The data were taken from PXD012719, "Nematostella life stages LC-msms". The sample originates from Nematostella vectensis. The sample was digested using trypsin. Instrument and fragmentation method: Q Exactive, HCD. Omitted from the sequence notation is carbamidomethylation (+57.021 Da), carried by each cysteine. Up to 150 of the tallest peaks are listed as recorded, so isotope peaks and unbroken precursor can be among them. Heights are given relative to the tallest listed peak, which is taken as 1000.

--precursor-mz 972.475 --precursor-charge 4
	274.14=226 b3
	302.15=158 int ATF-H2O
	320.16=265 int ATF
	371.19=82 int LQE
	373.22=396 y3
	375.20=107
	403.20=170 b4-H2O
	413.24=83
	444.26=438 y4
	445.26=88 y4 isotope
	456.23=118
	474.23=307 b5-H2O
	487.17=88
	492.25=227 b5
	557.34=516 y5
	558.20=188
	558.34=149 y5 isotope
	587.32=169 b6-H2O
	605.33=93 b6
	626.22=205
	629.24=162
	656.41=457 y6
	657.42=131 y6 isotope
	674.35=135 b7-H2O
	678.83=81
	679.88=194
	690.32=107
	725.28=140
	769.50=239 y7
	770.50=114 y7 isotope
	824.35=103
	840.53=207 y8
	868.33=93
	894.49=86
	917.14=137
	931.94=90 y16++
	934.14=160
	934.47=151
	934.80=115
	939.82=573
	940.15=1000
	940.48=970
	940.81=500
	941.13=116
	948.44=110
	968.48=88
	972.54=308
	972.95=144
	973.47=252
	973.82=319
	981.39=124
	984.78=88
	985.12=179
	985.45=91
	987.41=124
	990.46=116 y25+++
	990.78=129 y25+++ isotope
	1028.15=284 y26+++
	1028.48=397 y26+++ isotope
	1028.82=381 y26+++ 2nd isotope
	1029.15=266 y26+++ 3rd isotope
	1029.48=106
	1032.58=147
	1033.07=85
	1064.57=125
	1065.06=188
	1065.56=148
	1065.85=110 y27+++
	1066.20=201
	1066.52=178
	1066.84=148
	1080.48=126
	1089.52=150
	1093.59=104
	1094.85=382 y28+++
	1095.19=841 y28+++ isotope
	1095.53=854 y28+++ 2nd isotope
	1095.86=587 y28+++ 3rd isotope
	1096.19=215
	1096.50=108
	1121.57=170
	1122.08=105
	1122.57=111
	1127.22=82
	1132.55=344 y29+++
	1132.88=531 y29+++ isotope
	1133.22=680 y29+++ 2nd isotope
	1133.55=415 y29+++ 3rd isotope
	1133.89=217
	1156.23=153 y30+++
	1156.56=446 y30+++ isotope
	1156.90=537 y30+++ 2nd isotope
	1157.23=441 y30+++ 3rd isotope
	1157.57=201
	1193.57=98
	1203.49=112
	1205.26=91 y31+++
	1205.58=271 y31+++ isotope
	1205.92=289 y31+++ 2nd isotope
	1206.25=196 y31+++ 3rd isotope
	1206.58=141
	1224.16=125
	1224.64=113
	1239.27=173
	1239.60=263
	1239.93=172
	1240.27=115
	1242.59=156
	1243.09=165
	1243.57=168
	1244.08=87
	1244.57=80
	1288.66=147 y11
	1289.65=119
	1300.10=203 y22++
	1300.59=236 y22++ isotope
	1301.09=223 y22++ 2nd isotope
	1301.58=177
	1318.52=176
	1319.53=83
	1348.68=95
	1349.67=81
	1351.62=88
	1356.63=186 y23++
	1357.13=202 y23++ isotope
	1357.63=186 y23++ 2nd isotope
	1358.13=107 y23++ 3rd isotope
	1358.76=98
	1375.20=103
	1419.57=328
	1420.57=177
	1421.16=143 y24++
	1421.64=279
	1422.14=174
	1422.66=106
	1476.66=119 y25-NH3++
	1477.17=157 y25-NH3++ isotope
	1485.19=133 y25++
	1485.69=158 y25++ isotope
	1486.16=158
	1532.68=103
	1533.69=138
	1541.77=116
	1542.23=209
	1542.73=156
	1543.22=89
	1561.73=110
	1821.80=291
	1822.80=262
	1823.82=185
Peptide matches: {"TATFAISILQEIDTNYKDKNGCDCCQALVLAPTR": "secure, 99%"}
Mods: only the fixed ones
Explained intensity: 49%
From protein: RNA helicase (NEMVEDRAFT_v1g236625, A7RTJ5)
Residues: 84-117
Protein's organism: Nematostella vectensis
Observed mass: 3885.871 Da
Stretches of unproven order: T1-T3, D13-D18, K19-D23, C24-Q26, P32-R34